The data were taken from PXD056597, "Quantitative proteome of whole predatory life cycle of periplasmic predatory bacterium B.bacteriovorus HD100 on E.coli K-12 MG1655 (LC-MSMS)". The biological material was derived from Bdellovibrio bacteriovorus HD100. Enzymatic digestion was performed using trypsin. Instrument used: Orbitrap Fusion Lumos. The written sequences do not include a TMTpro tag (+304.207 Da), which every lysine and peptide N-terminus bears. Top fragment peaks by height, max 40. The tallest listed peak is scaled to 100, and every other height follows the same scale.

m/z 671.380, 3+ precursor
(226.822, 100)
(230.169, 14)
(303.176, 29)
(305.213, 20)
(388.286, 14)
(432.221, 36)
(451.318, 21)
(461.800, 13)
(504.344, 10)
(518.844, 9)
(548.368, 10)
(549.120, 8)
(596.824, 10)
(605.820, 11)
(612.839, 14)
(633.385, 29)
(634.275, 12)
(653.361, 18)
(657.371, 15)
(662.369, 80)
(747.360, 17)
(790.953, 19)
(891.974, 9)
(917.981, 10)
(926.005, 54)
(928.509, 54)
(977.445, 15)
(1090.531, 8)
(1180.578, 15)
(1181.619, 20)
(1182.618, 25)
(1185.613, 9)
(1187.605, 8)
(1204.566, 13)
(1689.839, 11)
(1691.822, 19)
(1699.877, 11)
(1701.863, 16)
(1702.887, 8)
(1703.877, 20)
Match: AKNITELSDEQR, 99%
PTMs: only the fixed ones | Share of listed intensity explained: 25% | Cleavages seen: 7 of 11 | Protein: Probable transcriptional regulatory protein Bd1964 (Bd1964, P62033) | Residues: 198-209 | Neutral mass: 2011.118 Da | Residues the ladder does not order: A1-K2, T5-E6, S8-D9, Q11-R12
Assignments: 303.18 [y2] | 305.21 [cleaved tag] | 432.22 [y3] | 461.80 [b3^2] | 633.39 [b6^2] | 634.28 [y5] | 747.36 [y6] | 790.95 [b9^2] | 977.45 [y8] | 1090.53 [y9] | 1204.57 [y10]